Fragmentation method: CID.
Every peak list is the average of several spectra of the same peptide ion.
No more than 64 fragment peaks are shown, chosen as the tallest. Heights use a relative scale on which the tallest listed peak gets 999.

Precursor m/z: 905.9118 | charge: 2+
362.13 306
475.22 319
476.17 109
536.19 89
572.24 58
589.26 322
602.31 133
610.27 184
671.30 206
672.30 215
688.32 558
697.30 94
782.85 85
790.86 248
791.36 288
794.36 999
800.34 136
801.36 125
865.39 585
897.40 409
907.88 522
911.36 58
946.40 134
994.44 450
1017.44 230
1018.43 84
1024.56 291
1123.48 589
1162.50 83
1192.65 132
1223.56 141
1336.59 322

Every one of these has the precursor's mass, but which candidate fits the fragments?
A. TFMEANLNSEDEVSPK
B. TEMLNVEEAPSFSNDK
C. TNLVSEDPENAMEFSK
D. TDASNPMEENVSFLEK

Best fit: B
Matched b and y ions stand at 0 for A, 14 for B, 0 for C and 0 for D.

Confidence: confident
Ions assigned: 362.13: b3; 475.22: b4; 572.24: b5-NH3; 589.26: b5; 610.27: y5; 671.30: b6-NH3; 688.32: b6; 697.30: y6; 790.86: y14 2+; 791.36: y14 2+ isotope; 794.36: y7; 800.34: b7-NH3; 865.39: y8; 897.40: p-NH3 2+; 946.40: b8; 994.44: y9; 1017.44: b9; 1018.43: b9 isotope; 1123.48: y10; 1336.59: y12